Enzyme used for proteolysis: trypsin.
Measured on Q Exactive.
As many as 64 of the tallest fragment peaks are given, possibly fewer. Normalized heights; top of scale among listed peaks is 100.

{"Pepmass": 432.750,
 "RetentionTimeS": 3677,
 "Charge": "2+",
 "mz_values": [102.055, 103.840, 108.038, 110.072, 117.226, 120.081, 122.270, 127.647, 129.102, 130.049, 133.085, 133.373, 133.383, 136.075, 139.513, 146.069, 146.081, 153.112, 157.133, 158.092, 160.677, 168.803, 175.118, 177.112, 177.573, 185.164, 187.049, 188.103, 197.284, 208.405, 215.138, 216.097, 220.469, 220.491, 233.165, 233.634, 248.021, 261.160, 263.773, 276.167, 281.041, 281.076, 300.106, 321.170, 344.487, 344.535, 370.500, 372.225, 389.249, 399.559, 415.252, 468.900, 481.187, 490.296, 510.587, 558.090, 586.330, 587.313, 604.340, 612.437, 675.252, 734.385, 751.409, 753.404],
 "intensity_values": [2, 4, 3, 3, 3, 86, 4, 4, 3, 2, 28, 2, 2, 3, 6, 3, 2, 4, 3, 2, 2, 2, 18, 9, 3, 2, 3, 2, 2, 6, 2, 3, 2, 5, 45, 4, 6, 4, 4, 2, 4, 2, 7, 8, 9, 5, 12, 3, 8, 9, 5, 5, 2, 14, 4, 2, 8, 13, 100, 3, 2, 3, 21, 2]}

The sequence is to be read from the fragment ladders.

A precursor at m/z 432.750 with charge 2+ means a neutral mass of 863.485 Da.

The y ions, taken from the C-terminus, build up from water plus a proton (19.018):
y1 175.118: +156.100 = R
y2 276.167: +101.049 = T
y3 389.249: +113.082 = L/I
y4 490.296: +101.047 = T
y5 604.340: +114.044 = N
y6 751.409: +147.069 = F
Between the last y ion and the whole peptide (MH+): 113.08 = L/I

The match is IFNTLTR (calculated mass 863.487 Da). The ladders do not distinguish L from I.

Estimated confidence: 0.99
Identified fragments:
m/z 175.118: y1+
m/z 276.167: y2+
m/z 389.249: y3+
m/z 490.296: y4+
m/z 604.340: y5+
m/z 751.409: y6+
m/z 261.160: b2+
m/z 158.092: y1-NH3+
m/z 372.225: y3-NH3+
m/z 586.330: y5-H2O+
m/z 587.313: y5-NH3+
m/z 734.385: y6-NH3+
m/z 233.165: a2+
m/z 188.103: internal-NT-CO
m/z 215.138: internal-TL
m/z 216.097: internal-NT
m/z 120.081: Imm-F